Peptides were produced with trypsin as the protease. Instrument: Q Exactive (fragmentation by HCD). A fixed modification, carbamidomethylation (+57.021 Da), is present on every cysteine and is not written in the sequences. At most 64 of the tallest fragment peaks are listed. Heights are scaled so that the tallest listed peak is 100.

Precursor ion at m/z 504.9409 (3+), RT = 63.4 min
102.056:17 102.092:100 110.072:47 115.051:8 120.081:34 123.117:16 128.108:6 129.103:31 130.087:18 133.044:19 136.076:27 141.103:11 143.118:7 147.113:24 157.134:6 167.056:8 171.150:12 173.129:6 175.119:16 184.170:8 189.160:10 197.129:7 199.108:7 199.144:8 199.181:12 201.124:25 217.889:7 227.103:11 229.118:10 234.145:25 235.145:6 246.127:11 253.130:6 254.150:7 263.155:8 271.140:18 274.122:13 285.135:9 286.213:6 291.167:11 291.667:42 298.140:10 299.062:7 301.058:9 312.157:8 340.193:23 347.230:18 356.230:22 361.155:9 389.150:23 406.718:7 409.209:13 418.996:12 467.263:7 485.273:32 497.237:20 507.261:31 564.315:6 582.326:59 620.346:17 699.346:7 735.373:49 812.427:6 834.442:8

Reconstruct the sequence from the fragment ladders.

Precursor m/z 504.9409, charge 3+, neutral mass 1511.801 Da.

The y ladder begins at 19.018 (water plus a proton) and is read from the C-terminus:
y1 147.113: +128.095 = K
y2 234.145: +87.032 = S
y3 347.230: +113.085 = L/I
y4 507.261: +160.031 = C(+57.02)
y5 620.346: +113.085 = L/I
y6 735.373: +115.027 = D
y7 834.442: +99.069 = V
Spacing between the final y ion and MH+: 678.37 = a stretch that the mass alone does not identify

b ions, from the N-terminus, starting at a proton (1.007):
b ion 356.230: +355.223 = a stretch that the mass alone does not identify
b ion 485.273: +129.043 = E
b ion 582.326: +97.053 = P

The complement of y 834.442 lies 97.05 from b 582.326: P

These singly charged ions give only part of the sequence: (355.223 Da)EPPVDLCLSK. Read L as L or I.

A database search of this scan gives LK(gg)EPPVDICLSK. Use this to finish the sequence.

355.223 Da is LK(gg), whose residues add up to 355.222.
Calculated mass 1511.802 Da; observed 1511.801 Da.

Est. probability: 0.99
Fragment matches:
- 102.056: Imm-E
- 129.103: y1-H2O+
- 130.087: y1-NH3+
- 133.044: Imm-C(cam)
- 147.113: y1+
- 234.145: y2+
- 291.667: b4++
- 312.157: int PVD
- 340.193: b5++
- 347.230: y3+
- 356.230: b2+
- 361.155: int CLS
- 389.150: int DIC
- 409.209: y7-NH3++
- 467.263: b3-H2O+
- 485.273: b3+
- 507.261: y4+
- 564.315: b4-H2O+
- 582.326: b4+
- 620.346: y5+
- 735.373: y6+
- 834.442: y7+